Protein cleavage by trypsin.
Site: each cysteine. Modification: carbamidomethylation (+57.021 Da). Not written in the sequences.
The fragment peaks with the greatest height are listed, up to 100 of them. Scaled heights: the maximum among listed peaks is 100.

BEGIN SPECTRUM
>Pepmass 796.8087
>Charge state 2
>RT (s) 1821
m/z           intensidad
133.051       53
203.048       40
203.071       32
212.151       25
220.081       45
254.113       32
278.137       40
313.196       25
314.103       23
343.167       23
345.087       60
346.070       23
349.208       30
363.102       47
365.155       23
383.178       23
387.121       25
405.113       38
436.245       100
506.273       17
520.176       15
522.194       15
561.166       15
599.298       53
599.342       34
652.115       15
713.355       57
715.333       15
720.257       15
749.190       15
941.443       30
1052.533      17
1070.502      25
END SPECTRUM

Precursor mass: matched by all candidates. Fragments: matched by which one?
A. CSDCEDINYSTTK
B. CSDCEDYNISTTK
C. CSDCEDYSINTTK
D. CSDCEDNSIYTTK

Choice A (CSDCEDINYSTTK). The counts of b and y ions that match are 7 for A, 5 for B, 4 for C and 4 for D.

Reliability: 0.99
Fragment ions:
349.208  y3+
436.245  y4+
599.298  y5+
713.355  y6+
941.443  y8+
1070.502  y9+
363.102  b3+
345.087  b3-H2O+
749.190  b6-H2O+